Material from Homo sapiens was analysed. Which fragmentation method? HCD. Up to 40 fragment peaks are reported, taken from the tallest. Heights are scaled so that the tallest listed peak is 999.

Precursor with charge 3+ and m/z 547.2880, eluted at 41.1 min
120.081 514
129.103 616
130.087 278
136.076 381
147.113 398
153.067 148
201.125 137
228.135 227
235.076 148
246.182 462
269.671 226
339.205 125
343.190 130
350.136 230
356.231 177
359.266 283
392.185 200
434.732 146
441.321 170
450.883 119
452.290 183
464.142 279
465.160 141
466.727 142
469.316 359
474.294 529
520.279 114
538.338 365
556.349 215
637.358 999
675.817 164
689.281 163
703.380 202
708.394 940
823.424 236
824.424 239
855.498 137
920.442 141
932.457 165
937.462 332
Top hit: KLNLSM[Oxidation]NDAYDIVK
Conf.: 0.99
Precursor mass error: +8.2 ppm | Bonds covered: 11 of 13 | Protein match: Dual specificity protein phosphatase 6 (DUSP6, Q16828) | Protein positions: 311-324 | Neutral mass: 1638.842 Da | Stretches of unproven order: K1-N3
Fragment ions: 637.358 y5+ | 708.394 y6+ | 129.103 y1-H2O+ | 474.294 y4+ | 246.182 y2+ | 147.113 y1+ | 136.076 Y immonium | 538.338 b5-H2O+ | 469.316 b4+ | 937.462 y8+ | 359.266 y3+ | 130.087 y1-NH3+ | 824.424 y7+ isotope | 823.424 y7+ | 350.136 internal DAY | 228.135 internal LN | 269.671 b5-H2O++ | 556.349 b5+ | 703.380 b6+ | 392.185 internal YDI | 452.290 b4-NH3+ | 356.231 b3+ | 441.321 a4+ | 932.457 b8+ | 235.076 internal SM[Oxidation] | 466.727 b8++ | 465.160 internal DAYD | 920.442 y8-NH3+ | 201.125 internal LS | 343.190 b6-H2O++ | 339.205 b3-NH3+